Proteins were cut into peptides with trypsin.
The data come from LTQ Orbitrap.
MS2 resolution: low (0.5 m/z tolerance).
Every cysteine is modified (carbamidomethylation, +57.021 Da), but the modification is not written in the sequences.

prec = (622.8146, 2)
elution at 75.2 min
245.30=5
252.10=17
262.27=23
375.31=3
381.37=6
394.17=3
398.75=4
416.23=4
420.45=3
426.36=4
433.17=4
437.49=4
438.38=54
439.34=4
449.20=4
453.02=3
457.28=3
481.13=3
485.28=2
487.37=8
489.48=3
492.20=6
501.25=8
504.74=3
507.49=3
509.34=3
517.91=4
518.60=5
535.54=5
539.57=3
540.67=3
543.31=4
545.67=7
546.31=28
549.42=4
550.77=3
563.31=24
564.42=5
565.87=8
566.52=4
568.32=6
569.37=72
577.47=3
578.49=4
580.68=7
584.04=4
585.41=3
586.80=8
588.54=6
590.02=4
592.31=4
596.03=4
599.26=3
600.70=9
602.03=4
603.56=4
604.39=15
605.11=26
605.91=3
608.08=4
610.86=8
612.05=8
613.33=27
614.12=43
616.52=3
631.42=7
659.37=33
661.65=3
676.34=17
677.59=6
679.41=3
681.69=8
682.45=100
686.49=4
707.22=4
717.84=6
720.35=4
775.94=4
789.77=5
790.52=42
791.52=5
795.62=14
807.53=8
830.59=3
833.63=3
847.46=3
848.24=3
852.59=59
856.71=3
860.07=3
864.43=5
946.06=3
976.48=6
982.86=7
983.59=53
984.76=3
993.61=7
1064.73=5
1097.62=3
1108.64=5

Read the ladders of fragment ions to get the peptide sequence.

The precursor sits at m/z 622.8146 with charge 2+, so the neutral mass is 1243.615 Da.

y ions: C-terminus first, starting mass water plus a proton (19.018):
y(n) 252.10: +233.08 = a gap, not read here
y(n) 381.37: +129.27 = E
y(n) 438.38: +57.01 = G
y(n) 569.37: +130.99 = M
y(n) 682.45: +113.08 = L/I
y(n) 795.62: +113.17 = L/I
y(n) 852.59: +56.97 = G
y(n) 983.59: +131.00 = M
y(n) 1097.62: +114.03 = N
Remainder from the last y ion to MH+: 147.00 = F

Reading the b ions from the N-terminus, with a proton (1.007) as the start:
b2 262.27: +261.26 = tentatively C(+57.02) + T, or F + N, or M(+15.99) + N, order unknown
b(n) 563.31: +301.04 = tentatively D + W, order unknown
b(n) 676.34: +113.03 = L/I
b(n) 807.53: +131.19 = M
b(n) 864.43: +56.90 = G
b(n) 993.61: +129.18 = E
Going from the last b ion to the whole peptide (MH+ minus water): 233.00 = a gap, not read here

Partial sequence: FNMGLLMGE<233.08>. Mass does not tell L from I, so L stands for either.

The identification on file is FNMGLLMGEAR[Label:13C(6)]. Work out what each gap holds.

- AR[Label:13C(6)]: calculated 233.158, observed 233.08
Its calculated mass is 1243.615 Da, and the precursor gives 1243.615.

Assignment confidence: 0.99
Interpreted peaks: 682.45 (y6) | 569.37 (y5) | 852.59 (y8) | 438.38 (y4) | 983.59 (y9) | 614.12 (parent-H2O++) | 790.52 (b7-NH3) | 659.37 (b6-NH3) | 546.31 (b5-NH3) | 563.31 (b5) | 262.27 (b2) | 252.10 (y2) | 676.34 (b6) | 795.62 (y7) | 807.53 (b7) | 993.61 (b9) | 976.48 (b9-NH3) | 381.37 (y3) | 791.52 (b7-NH3 isotope) | 564.42 (b5 isotope) | 245.30 (b2-NH3) | 864.43 (b8) | 433.17 (b4-NH3) | 439.34 (y4 isotope) | 847.46 (b8-NH3) | 984.76 (y9 isotope) | 1097.62 (y10) | 375.31 (b3-H2O)